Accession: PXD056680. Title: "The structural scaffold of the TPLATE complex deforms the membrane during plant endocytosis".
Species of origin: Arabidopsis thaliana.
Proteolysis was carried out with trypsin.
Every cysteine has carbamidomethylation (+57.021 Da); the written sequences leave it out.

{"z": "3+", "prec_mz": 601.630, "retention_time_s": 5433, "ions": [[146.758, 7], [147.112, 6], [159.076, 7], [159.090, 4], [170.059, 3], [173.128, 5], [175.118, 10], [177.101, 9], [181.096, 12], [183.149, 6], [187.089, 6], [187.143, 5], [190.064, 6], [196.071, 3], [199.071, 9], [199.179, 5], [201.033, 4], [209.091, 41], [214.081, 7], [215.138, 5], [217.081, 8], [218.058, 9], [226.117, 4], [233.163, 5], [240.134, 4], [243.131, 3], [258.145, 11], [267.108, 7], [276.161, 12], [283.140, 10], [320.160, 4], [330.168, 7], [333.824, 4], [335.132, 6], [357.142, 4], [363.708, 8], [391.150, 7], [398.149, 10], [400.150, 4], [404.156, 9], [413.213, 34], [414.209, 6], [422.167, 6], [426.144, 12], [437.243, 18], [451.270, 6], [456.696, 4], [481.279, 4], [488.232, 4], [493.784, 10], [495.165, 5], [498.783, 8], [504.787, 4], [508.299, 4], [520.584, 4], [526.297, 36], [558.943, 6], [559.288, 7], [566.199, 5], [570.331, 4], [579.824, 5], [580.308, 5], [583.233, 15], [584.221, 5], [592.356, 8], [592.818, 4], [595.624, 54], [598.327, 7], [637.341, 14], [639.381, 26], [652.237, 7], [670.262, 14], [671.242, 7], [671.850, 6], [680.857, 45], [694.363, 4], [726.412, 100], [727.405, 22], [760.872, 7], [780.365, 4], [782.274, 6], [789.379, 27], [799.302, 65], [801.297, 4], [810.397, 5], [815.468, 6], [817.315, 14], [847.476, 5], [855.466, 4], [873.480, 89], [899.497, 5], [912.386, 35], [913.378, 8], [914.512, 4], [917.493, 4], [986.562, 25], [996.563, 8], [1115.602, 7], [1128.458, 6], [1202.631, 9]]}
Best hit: QPGCSASELFSILHEK
Confidence: 0.99
Other possibilities: -
Chemical formula: C78H123N21O26S
Share of listed intensity explained: 70%
Bond coverage: 14 of 15
Explained peaks:
147.112 y1
159.076 int(SA)
190.064 int(GC-CO)
199.071 int(SE-H2O)
209.091 b2-NH3
215.138 int(EL-CO)
217.081 int(SE)
218.058 int(GC)
226.117 b2
243.131 int(EL)
258.145 y2-H2O
267.108 int(HE)
283.140 b3
330.168 int(SEL)
363.708 y6++
413.213 y3
426.144 b4-NH3
437.243 y7++
493.784 y8++
526.297 y4
558.943 y15+++
583.233 b6-H2O
592.818 y10-H2O++
595.624 parent-H2O+++
637.341 y11++
639.381 y5
670.262 b7-H2O
671.242 b7-NH3
671.850 y12-H2O++
680.857 y12++
726.412 y6
760.872 y13++
789.379 y14++
799.302 b8-H2O
817.315 b8
855.466 y7-H2O
873.480 y7
912.386 b9-H2O
986.562 y8
1115.602 y9
1202.631 y10